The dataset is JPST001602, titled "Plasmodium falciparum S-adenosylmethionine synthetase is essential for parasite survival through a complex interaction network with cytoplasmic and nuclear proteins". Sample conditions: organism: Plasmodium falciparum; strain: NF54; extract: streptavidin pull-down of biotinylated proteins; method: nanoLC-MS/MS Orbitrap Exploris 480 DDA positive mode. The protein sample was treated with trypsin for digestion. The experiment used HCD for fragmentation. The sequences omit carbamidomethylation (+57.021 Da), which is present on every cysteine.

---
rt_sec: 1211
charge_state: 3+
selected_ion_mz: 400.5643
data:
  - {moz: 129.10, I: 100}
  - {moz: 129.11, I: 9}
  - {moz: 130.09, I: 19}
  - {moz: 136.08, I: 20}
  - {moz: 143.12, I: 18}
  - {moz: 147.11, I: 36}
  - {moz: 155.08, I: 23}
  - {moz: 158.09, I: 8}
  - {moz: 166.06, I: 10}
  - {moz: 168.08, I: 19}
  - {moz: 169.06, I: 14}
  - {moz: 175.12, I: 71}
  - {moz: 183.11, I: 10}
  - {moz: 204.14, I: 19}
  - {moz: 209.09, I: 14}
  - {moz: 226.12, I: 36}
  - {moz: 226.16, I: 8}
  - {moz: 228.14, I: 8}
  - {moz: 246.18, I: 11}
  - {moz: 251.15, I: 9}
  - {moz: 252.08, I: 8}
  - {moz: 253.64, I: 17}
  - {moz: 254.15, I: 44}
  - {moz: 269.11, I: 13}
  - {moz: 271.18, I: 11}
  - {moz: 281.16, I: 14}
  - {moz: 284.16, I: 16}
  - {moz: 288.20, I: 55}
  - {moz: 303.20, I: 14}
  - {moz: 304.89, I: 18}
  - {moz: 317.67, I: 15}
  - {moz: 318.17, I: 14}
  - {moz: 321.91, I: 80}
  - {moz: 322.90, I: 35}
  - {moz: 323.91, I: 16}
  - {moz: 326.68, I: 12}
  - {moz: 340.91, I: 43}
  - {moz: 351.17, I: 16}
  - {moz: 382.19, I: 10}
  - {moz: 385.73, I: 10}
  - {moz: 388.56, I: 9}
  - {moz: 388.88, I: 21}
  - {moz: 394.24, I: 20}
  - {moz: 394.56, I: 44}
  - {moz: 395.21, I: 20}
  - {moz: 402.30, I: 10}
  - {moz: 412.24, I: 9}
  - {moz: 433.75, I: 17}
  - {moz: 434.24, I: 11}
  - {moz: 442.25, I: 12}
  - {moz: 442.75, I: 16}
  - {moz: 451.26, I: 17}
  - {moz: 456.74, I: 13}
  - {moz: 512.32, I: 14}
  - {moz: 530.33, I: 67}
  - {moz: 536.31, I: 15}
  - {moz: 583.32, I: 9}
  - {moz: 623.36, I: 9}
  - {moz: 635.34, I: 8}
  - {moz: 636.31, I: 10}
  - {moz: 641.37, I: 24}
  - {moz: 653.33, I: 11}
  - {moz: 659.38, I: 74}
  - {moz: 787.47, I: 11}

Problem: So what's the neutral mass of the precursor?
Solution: The neutral mass is 1198.671 Da, from (m/z − 1.00728) × 3.

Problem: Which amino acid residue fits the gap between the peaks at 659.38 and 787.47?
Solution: Observed 128.09, residue mass 128.09, matched to lysine (K).

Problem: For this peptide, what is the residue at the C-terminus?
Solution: Residue: arginine (R).

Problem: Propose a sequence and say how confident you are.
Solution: QGLNKEELIR
Confidence: 99%

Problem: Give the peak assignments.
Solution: 175.12: y1, 288.20: y2, 530.33: y4, 659.38: y5, 787.47: y6, 394.24: y6++, 451.26: y7++, 536.31: y9++, 456.74: b8++, 512.32: y4-H2O, 641.37: y5-H2O, 385.73: y6-NH3++, 442.25: y7-H2O++, 442.75: y7-NH3++, 168.08: b2-H2O, 169.06: b2-NH3, 281.16: b3-H2O, 653.33: b6-NH3, 326.68: b6-H2O++, 158.09: a2, 271.18: a3, 394.56: prec-H2O+++, 129.11: R immonium

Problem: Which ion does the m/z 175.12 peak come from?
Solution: The identity of the m/z 175.12 peak is y1: the last residue (R), charge 1+.

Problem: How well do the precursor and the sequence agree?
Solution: Error +3.4 ppm vs. calculated m/z 400.5629.

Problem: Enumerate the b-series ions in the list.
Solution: b8.